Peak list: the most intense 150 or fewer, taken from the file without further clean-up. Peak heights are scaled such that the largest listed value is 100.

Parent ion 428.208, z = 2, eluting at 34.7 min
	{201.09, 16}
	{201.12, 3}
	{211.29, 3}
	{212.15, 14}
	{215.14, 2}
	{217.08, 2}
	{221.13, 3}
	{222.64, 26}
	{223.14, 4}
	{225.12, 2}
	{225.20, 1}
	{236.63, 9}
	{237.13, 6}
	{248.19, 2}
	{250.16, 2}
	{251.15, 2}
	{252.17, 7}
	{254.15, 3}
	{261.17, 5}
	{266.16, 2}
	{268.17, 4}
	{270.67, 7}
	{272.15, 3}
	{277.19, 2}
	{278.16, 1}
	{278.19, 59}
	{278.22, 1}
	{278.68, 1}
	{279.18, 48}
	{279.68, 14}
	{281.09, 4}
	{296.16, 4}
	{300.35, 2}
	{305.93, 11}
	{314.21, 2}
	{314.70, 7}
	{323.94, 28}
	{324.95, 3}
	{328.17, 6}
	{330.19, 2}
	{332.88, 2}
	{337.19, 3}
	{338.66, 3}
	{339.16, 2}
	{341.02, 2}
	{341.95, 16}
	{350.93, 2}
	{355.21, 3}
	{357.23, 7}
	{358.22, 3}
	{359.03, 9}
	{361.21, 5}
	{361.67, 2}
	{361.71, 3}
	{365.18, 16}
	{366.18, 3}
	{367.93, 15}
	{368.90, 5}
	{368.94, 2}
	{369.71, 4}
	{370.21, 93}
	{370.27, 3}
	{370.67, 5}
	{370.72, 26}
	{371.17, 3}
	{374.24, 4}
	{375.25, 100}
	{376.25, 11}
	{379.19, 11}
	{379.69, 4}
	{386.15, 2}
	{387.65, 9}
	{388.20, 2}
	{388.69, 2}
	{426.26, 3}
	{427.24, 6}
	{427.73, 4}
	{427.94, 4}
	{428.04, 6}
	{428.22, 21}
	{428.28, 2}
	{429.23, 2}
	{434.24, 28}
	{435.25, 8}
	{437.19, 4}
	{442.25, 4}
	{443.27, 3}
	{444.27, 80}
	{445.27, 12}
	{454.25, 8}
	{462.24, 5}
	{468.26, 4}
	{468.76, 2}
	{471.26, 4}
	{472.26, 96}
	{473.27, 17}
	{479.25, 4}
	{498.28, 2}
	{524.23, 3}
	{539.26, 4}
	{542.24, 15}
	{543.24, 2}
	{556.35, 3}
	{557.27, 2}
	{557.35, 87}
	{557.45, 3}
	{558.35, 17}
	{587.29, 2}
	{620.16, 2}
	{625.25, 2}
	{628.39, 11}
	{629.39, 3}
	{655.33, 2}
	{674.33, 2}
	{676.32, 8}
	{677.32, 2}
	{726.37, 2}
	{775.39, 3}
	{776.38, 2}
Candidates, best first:
  EALS(ph)PPR(+6) (99%)
Mods: phosphorylation on S4 and a heavy SILAC label on R7; Chemical formula: C27[13C]6H57N10O14P; Monoisotopic mass: 854.3995 Da; Share of listed intensity explained: 45%; Cleavages seen: 5 of 6; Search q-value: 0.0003; Protein: Methyl-CpG-binding domain protein 4 (MBD4, O95243); Position in protein: 425-431; Organism: Homo sapiens; Order not fixed by the main ion series: P6-R7
Ions assigned:
201.09: b2
222.64: y4-H3PO4 2+
223.14: y4-H3PO4 2+ isotope
261.17: y2-NH3
278.19: y2
279.18: y5-H3PO4 2+
279.68: y5-H3PO4 2+ isotope
281.09: int. LS(ph)
296.16: b3-H2O
314.70: y6-H3PO4 2+
328.17: y5 2+
357.23: y3-H2O
358.22: y3-NH3
375.25: y3
376.25: y3 isotope
444.27: y4-H3PO4
445.27: y4-H3PO4 isotope
524.23: y4-H2O
542.24: y4
543.24: y4 isotope
557.35: y5-H3PO4
558.35: y5-H3PO4 isotope
628.39: y6-H3PO4
629.39: y6-H3PO4 isotope
655.33: y5
726.37: y6

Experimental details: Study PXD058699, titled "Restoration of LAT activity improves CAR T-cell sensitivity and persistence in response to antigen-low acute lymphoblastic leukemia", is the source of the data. Biological source: Homo sapiens. Recorded for this sample: strain: Jurkat (CD22BBz CAR clone) co-incubated with NALM6; material: cells; time: 15 min co-incubation; extract: phosphopeptides (TiO2 and Fe-NTA enrichment); fraction: high pH fraction 6. Cleaved with trypsin. The measurements used Q Exactive HF-X as the mass spectrometer and HCD for fragmentation.